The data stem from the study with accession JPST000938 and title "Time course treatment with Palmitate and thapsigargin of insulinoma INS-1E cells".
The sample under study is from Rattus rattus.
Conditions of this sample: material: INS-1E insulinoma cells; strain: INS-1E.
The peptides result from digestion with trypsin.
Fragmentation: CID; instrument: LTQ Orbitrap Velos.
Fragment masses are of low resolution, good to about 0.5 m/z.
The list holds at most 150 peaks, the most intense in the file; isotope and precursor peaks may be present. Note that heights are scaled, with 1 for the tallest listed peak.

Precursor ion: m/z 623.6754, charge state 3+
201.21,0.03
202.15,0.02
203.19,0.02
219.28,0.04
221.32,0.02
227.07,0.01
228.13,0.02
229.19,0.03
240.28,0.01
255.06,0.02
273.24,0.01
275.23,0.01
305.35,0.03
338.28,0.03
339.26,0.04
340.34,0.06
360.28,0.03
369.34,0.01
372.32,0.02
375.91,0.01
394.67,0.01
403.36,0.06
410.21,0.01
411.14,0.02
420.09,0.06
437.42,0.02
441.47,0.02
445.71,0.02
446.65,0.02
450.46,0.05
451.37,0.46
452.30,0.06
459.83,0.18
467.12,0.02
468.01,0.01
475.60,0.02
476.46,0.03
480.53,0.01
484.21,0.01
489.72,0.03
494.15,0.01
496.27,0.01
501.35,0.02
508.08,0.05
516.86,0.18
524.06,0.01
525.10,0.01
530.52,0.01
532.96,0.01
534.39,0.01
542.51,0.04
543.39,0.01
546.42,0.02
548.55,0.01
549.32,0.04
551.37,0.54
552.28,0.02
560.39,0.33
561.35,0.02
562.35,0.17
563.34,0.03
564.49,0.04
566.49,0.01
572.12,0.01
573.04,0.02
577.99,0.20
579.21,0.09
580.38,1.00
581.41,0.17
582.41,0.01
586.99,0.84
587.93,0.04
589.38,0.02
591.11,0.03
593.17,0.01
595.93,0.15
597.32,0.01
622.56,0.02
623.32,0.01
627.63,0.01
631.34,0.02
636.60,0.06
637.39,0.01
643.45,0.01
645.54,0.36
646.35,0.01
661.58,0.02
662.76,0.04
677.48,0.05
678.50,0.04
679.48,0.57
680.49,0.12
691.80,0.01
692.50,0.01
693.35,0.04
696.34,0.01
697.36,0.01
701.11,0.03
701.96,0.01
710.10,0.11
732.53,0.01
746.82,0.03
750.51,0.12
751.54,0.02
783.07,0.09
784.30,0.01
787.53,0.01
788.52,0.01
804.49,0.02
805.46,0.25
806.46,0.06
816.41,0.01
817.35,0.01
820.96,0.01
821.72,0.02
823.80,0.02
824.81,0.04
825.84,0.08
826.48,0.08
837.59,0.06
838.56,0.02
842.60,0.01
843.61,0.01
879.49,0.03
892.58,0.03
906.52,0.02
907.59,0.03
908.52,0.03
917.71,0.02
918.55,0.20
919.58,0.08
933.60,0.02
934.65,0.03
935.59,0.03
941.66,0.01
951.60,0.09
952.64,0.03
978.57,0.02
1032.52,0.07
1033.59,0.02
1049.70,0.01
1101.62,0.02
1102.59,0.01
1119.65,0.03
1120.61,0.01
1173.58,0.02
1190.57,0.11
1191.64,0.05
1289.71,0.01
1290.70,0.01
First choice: (itraq8)-DEQQINSAVEK(itraq8) 99%
Molecular formula: C65[13C]14H133N21[15N]2O28 | Precursor mass error: -3.1 ppm | Intensity explained: 70% | Protein: Hydroxysteroid dehydrogenase-like protein 2 (Hsdl2, Q4V8F9) | Precursor neutral mass: 1868.004 Da | Order taken from the database: D1-E2
Labelled peaks:
  580.38 y2
  586.99 b8-H2O 2+
  679.48 y3
  551.37 b7-H2O 2+
  451.37 y1
  645.54 b9 2+
  560.39 b7 2+
  805.46 b4
  918.55 b5
  459.83 b5 2+
  516.86 b6 2+
  562.35 y2-H2O
  581.41 y2 M+1
  595.93 b8 2+
  680.49 y3 M+1
  750.51 y4
  710.10 b10 2+
  1190.57 b8
  951.60 y6
  919.58 b5 M+1
  1032.52 b6
  837.59 y5
  806.46 b4 M+1
  452.30 y1 M+1
  1191.64 b8 M+1
  677.48 b3
  549.32 b2
  476.46 y6 2+
  1119.65 b7
  952.64 y6 M+1
  1033.59 b6 M+1
  1173.58 b8-NH3
  933.60 y6-H2O
  751.54 y4 M+1
  838.56 y5 M+1
  1120.61 b7 M+1